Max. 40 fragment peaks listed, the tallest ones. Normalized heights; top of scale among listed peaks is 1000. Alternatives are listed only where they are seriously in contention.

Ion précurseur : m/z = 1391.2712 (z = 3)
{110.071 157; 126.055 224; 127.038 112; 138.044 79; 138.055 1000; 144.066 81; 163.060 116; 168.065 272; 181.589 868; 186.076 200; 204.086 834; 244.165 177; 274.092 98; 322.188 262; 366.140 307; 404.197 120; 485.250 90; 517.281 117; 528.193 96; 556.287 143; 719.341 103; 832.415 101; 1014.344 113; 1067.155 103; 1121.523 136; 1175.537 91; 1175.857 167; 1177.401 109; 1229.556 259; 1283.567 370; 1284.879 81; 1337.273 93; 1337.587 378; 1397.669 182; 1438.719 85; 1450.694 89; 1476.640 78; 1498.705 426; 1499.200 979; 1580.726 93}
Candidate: AIHYALN(HexNAc2Hex6)C(cam)C(cam)GLAGGVEQFISDIC(cam)PK, probability 90%
Formula: C173H275N35O77S3
Monoisotopic mass: 4170.7841 Da
Matched intensity: 59%
Bond coverage: 8 of 24
Species: Homo sapiens
Measured neutral mass: 4170.792 Da
Labelled peaks: 138.055 [ox HexNAc fragment] | 1499.200 [Y1++ M+1] | 204.086 [ox HexNAc] | 1498.705 [Y1++] | 366.140 [ox HexHexNAc] | 168.065 [ox HexNAc-2H2O] | 322.188 [b3] | 186.076 [ox HexNAc-H2O] | 244.165 [y2] | 110.071 [H immonium] | 556.287 [b5] | 404.197 [y3] | 517.281 [y4] | 719.341 [y6] | 1067.155 [Y2+++] | 832.415 [y7] | 528.193 [ox Hex2HexNAc] | 485.250 [b4] | 144.066 [ox HexNAc fragment]

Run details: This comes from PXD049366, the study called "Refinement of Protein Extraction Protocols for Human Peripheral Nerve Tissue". Sample species: Homo sapiens. Sample conditions: material: sural nerve tissue, fresh frozen; extract: RIPA buffer, Bullet Blender. Cleavage enzyme: trypsin. These are HCD spectra acquired on Orbitrap Eclipse.